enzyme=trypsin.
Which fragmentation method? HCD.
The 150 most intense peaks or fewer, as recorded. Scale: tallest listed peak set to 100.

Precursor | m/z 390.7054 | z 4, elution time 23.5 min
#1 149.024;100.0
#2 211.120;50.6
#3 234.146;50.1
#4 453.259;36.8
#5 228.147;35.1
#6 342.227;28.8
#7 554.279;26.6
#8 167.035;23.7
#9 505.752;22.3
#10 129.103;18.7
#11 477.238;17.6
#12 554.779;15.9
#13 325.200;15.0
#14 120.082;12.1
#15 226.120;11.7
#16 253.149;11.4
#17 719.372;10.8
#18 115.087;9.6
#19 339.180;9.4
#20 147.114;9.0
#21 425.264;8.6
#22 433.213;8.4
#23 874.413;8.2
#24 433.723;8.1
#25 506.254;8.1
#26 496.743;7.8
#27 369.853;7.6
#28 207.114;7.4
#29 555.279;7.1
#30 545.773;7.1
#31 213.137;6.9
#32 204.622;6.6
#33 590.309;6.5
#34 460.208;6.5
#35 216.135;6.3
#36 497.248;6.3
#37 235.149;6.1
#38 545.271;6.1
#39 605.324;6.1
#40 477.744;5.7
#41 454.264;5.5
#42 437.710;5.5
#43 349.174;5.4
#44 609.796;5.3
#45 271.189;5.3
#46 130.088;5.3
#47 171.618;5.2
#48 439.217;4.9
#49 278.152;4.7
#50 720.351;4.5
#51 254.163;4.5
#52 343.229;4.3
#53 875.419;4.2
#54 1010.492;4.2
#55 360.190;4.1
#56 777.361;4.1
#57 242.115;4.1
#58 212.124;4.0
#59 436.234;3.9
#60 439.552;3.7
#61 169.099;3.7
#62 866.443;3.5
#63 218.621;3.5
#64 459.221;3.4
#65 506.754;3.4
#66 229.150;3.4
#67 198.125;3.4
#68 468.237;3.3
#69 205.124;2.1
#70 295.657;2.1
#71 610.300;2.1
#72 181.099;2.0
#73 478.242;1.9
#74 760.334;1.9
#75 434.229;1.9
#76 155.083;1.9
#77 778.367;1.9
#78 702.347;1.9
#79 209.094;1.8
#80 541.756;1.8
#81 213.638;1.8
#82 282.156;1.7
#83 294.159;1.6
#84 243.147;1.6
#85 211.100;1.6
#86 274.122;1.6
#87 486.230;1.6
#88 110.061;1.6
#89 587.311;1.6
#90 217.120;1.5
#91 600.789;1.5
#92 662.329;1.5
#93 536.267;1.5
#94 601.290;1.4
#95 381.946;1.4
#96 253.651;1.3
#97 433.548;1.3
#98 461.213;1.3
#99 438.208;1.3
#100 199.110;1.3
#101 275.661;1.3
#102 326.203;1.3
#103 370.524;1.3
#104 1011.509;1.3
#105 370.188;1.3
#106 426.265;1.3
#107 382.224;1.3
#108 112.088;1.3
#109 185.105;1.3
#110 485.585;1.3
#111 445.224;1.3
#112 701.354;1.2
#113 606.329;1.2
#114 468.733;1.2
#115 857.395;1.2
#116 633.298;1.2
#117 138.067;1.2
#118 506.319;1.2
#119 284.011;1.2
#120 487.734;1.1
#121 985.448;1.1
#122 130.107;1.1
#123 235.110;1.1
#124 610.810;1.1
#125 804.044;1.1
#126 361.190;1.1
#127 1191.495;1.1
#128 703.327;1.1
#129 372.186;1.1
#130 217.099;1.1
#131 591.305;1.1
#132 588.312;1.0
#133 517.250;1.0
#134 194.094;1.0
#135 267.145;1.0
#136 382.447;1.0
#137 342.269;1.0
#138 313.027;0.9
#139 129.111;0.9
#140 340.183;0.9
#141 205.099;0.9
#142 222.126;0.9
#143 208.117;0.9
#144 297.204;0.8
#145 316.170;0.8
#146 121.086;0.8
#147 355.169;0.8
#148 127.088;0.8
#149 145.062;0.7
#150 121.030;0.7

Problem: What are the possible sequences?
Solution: ARPQPGSFNKQDSK
Match confidence: secure
Close rivals: nothing close

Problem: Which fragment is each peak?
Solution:
mz,ion
147.114,y1
234.146,y2
349.174,y3
477.238,y4
605.324,y5
719.372,y6
360.190,y6++
866.443,y7
433.723,y7++
1010.492,y9
505.752,y9++
554.279,y10++
369.853,y10+++
228.147,b2
325.200,b3
453.259,b4
275.661,b5++
129.103,y1-H2O
130.088,y1-NH3
216.135,y2-H2O
217.120,y2-NH3
459.221,y4-H2O
460.208,y4-NH3
294.159,y5-H2O++
702.347,y6-NH3
468.237,y8-H2O++
496.743,y9-H2O++
545.271,y10-H2O++
609.796,y11-NH3++
211.120,b2-NH3
436.234,b4-NH3
218.621,b4-NH3++
267.145,b5-NH3++
590.309,b6-NH3
295.657,b6-NH3++
297.204,a3
425.264,a4
127.088,int PG-CO
145.062,int GS
155.083,int PG
198.125,int PQ-CO
207.114,int SF-CO
217.099,int SF-H2O
226.120,int PQ
235.110,int SF
242.115,int PGS
243.147,int NK
254.163,int RP
382.224,int RPQ
486.230,int NKQD
112.088,imm(R-NH3)
120.082,imm(F)
121.086,imm(F) M+1
130.107,y1-H2O M+1
208.117,int SF-CO M+1
212.124,b2-NH3 M+1
229.150,b2 M+1
235.149,y2 M+1
326.203,b3 M+1
370.188,y10+++ M+1
370.524,y10+++ M+2
426.265,a4 M+1
454.264,b4 M+1
461.213,y4-NH3 M+1
478.242,y4 M+1
497.248,y9-H2O++ M+1
506.254,y9++ M+1
506.754,y9++ M+2
545.773,y10-H2O++ M+1
554.779,y10++ M+1
555.279,y10++ M+2
606.329,y5 M+1
610.300,y11-NH3++ M+1

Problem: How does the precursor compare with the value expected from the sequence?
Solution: theoretical_mz=390.7036; error=+4.7 ppm.

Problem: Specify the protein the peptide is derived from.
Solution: Coiled-coil domain-containing protein 74A (CCDC74A, Q96AQ1), residues 184 to 197; it is shared, with other genes numbering 1.

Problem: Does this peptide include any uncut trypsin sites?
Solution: Yes; the enzyme missed 1, after K10.